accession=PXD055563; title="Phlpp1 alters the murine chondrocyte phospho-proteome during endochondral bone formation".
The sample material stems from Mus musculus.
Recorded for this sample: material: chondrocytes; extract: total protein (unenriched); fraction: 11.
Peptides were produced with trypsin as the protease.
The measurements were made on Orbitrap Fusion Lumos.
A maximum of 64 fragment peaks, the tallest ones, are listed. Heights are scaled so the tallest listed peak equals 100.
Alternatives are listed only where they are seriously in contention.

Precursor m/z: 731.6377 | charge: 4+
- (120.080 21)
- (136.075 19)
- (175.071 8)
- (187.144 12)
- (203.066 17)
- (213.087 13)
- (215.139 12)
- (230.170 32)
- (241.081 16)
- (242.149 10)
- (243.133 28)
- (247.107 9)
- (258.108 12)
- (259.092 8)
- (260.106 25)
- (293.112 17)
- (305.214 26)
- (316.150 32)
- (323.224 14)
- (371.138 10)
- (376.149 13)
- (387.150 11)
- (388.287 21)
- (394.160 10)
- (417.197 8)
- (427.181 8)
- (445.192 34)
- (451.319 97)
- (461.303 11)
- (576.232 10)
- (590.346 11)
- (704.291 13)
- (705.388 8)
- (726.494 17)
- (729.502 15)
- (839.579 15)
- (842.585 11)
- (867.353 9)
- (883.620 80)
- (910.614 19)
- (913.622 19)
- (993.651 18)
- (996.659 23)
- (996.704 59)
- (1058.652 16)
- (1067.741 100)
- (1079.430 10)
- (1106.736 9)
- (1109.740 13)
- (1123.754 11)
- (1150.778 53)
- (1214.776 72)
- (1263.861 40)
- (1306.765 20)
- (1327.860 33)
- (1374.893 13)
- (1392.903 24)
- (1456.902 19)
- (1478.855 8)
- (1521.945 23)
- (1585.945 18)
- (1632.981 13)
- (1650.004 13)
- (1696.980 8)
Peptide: SDLEMQYETLQEELM[+15.9949]ALK[+304.2071]K[+304.2071], probability 0.99
Modifications: oxidation on M15, a TMTpro tag on K18 and a TMTpro tag on K19; Calculated monoisotopic mass: 2922.5215 Da; Precursor error: +0.1 ppm; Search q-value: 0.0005; Order taken from the database: S1-D2, E8-Q11
Peak assignments: 1067.741 y4 | 451.319 y1 | 883.620 y2 | 1214.776 y5 | 996.704 y3 | 1150.778 y5-CH4SO | 1263.861 y6-CH4SO | 445.192 b4 | 1327.860 y6 | 316.150 b3 | 243.133 int. LE | 305.214 cleaved tag | 260.106 int. MQ | 1392.903 y7-CH4SO | 1521.945 y8-CH4SO | 136.075 immonium Y | 1456.902 y7 | 1585.945 y8 | 293.112 int. YE | 203.066 b2 | 241.081 int. EE-H2O | 376.149 int. YET-H2O | 704.291 b6 | 1650.004 y9-CH4SO | 258.108 int. QE | 187.144 int. TL-CO | 215.139 int. TL | 387.150 int. QEE | 242.149 int. LQ | 576.232 b5 | 394.160 int. YET | 1079.430 b9-H2O | 867.353 b7 | 427.181 b4-H2O | 259.092 int. EE | 1696.980 y9-NH3 | 175.071 a2 | 417.197 a4